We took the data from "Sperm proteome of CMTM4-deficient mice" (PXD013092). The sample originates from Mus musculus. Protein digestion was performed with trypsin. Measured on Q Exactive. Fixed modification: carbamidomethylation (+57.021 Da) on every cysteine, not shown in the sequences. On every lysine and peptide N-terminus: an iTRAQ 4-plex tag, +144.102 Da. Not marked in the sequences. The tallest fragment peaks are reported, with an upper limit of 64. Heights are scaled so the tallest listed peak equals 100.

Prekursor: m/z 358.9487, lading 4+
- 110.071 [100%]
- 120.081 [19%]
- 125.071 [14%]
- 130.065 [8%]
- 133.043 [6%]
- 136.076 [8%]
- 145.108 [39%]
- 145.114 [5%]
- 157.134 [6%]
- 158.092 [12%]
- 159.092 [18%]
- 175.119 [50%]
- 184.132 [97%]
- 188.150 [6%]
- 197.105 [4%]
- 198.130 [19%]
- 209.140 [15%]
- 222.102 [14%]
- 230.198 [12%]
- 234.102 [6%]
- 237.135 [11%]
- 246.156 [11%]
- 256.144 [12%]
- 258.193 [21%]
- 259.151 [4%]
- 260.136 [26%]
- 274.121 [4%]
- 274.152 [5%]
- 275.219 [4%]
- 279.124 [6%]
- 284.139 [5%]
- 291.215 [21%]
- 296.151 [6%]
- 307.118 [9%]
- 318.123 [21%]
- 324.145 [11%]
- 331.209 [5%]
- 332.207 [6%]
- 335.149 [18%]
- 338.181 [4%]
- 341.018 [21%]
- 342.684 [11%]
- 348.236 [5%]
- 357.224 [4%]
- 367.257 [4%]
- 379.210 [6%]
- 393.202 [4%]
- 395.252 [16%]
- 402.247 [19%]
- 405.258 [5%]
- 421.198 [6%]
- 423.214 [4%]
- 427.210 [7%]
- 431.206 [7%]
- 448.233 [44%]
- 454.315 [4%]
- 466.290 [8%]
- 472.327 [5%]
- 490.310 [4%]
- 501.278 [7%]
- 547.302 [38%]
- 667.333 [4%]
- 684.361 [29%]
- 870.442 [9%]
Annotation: 110.07 [Imm-H]; 133.04 [Imm-C(cam)]; 145.11 [tag ion]; 158.09 [y1-17]; 159.09 [Imm-W]; 175.12 [y1]; 198.13 [b2^2+]; 209.14 [internal HV-28]; 230.20 [a1]; 237.14 [internal HV]; 256.14 [internal PW-28]; 258.19 [b1]; 274.12 [internal LC]; 274.15 [y4^2+]; 284.14 [internal PW]; 296.15 [internal WH-28]; 318.12 [y2-17]; 324.15 [internal WH]; 335.15 [y2]; 342.68 [y5^2+]; 367.26 [a2]; 395.25 [b2]; 421.20 [internal PWH]; 423.21 [internal WHV]; 427.21 [y6-17^2+]; 431.21 [y3-17]; 448.23 [y3]; 466.29 [b3]; 547.30 [y4]; 667.33 [y5-17]; 684.36 [y5]; 870.44 [y6]
Putative IDs:
- IHAPWHVLCR | 0.99
Chemical formula: C63[13C]3H101N20[15N]O13S
Theoretical neutral mass: 1431.7679 Da
Error: -1.6 ppm
Share of listed intensity explained: 61%
Bond coverage: 9 of 9
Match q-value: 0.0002
Source protein: Anoctamin-1 (Ano1, Q8BHY3)
Position in protein: 158-167
Species: Mus musculus
Measured neutral mass: 1431.766 Da
Stretches of unproven order: none